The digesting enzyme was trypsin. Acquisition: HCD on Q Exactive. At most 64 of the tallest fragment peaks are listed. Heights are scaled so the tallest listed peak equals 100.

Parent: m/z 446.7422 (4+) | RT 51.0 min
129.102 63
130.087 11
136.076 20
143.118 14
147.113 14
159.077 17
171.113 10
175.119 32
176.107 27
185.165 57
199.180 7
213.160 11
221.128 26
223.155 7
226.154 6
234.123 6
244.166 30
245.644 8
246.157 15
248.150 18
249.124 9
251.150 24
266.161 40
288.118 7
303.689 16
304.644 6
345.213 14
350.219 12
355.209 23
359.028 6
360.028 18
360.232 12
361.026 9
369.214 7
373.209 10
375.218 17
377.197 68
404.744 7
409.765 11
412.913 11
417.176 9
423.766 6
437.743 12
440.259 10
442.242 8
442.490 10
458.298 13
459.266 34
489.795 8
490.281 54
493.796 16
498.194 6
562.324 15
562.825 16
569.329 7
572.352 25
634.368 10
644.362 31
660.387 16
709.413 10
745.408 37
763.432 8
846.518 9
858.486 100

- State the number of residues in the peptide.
  The peptide has 15 residues.

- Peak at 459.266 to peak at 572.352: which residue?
  The match is leucine or isoleucine (L/I): gap 113.086, residue mass 113.084.

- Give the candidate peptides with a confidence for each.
  QDRDKYVAVHLGQVR (prob. 90%)

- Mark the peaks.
  136.076 (imm. Y) | 175.119 (y1) | 355.209 (y6 2+) | 404.744 (y7 2+) | 440.259 (y8 2+) | 442.242 (prec-H2O 4+) | 442.490 (prec-NH3 4+) | 459.266 (y4) | 489.795 (y9 2+) | 498.194 (b4-NH3) | 572.352 (y5) | 709.413 (y6)